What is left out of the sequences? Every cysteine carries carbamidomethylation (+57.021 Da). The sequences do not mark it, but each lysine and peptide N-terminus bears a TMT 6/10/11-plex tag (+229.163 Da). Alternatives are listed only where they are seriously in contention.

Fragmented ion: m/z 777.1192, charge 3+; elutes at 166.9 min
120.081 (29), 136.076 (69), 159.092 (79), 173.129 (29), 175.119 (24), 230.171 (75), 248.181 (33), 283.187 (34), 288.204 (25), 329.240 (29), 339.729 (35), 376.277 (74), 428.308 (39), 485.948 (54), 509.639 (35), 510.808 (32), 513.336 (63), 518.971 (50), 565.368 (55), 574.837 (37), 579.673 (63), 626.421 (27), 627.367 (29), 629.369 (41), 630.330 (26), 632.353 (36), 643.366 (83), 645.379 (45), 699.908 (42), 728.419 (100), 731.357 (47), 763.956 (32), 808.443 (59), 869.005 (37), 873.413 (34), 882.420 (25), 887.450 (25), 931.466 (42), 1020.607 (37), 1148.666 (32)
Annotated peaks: 230.171 cleaved tag | 283.187 b3^2 | 329.240 b1 | 339.729 b4^2 | 428.308 b2 | 510.808 b7^2 | 565.368 b3 | 574.837 b8^2 | 643.366 b9^2 | 699.908 b10^2 | 728.419 b11^2 | 869.005 b14-H2O^2 | 1020.607 b7 | 1148.666 b8
Peptide: VVHLLNDQHLGVVTAATSLI
ID confidence: good, 90%
Close rivals: none
Mods: only the fixed ones; Theoretical neutral mass: 2328.3368 Da; Precursor mass error: -0.5 ppm; Intensity explained: 38%; Cleavages seen: 9 of 19; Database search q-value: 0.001; Taxon: Homo sapiens; Neutral mass: 2328.336 Da

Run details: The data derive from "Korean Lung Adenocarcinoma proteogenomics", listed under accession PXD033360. Material from Homo sapiens was analysed. Recorded for this sample: material: lung tissue; clinical group: never-smoker lung adenocarcinoma without EGFR or ALK alteration; extract: tryptic peptides, high-pH reversed-phase fraction, global proteome; fraction: 19. Protease: trypsin. Fragmentation by HCD; spectra measured on Q Exactive.